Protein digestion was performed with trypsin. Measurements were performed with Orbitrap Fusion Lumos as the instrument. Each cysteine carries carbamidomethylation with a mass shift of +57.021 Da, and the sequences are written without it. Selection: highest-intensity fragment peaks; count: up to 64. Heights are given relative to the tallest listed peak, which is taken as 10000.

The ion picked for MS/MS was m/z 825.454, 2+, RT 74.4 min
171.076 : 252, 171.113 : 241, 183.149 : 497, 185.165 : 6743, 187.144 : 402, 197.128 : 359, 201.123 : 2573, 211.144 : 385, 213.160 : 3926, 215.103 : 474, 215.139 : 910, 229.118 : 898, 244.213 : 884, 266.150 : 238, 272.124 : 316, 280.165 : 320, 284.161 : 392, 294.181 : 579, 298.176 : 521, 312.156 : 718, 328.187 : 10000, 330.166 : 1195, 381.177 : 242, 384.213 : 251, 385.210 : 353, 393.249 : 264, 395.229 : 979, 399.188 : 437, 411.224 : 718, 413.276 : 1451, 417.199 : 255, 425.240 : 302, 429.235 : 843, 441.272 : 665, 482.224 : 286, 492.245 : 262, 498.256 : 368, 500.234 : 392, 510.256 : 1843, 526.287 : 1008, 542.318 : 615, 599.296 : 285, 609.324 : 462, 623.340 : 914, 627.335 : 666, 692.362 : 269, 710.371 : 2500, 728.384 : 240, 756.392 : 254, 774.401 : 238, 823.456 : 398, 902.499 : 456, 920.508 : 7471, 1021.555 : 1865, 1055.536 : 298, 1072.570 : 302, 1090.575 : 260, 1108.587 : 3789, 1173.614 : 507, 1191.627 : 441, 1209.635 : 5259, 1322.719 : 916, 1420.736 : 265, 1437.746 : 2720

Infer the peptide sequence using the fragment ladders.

The precursor ion at m/z 825.454 carries charge 2+, so its neutral mass is 1648.893 Da.

y ions read from the C-terminal end; the starting point is water plus a proton (19.018):
y2 294.181: +275.163 = a gap, perhaps F + K
y3 395.229: +101.048 = T
y4 510.256: +115.027 = D
y5 623.340: +113.084 = L/I
y6 710.371: +87.031 = S
y7 823.456: +113.085 = L/I
y8 920.508: +97.052 = P
y9 1021.555: +101.047 = T
y10 1108.587: +87.032 = S
y11 1209.635: +101.048 = T
y12 1322.719: +113.084 = L/I
y13 1437.746: +115.027 = D
From the last y ion to the whole peptide (MH+): 212.15 = a gap, perhaps L/I + V

b ladder (N-terminus first), start = proton (1.007):
b2 213.160: +212.153 = a gap, perhaps L/I + V
b3 328.187: +115.027 = D
b4 441.272: +113.085 = L/I
b5 542.318: +101.046 = T

Combined: [gap 212.153]DLTSTPLSLDT[gap 275.163]. These steps give only the mass of each gap. L = Leu or Ile.

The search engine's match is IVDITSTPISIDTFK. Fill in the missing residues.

IV weighs 212.152, for the gap of 212.153.
FK weighs 275.163, for the gap of 275.163.
The whole peptide comes to 1648.892 Da, against 1648.893 measured.

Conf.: 0.99
Fragment annotation:
  183.149 internal PI-CO
  185.165 a2
  187.144 internal IT-CO
  197.128 internal IT-H2O
  201.123 internal IS
  211.144 internal PI
  213.160 b2
  215.103 internal VD
  215.139 internal IT
  229.118 internal DI
  280.165 internal PIS-H2O
  294.181 y2
  298.176 internal PIS
  312.156 internal DIT-H2O
  328.187 b3
  330.166 internal DIT
  395.229 y3
  413.276 a4
  417.199 internal DITS
  429.235 internal VDIT
  441.272 b4
  492.245 y4-H2O
  510.256 y4
  526.287 internal PISID
  542.318 b5
  623.340 y5
  627.335 internal PISIDT
  692.362 y6-H2O
  710.371 y6
  823.456 y7
  902.499 y8-H2O
  920.508 y8
  1021.555 y9
  1090.575 y10-H2O
  1108.587 y10
  1191.627 y11-H2O
  1209.635 y11
  1322.719 y12
  1437.746 y13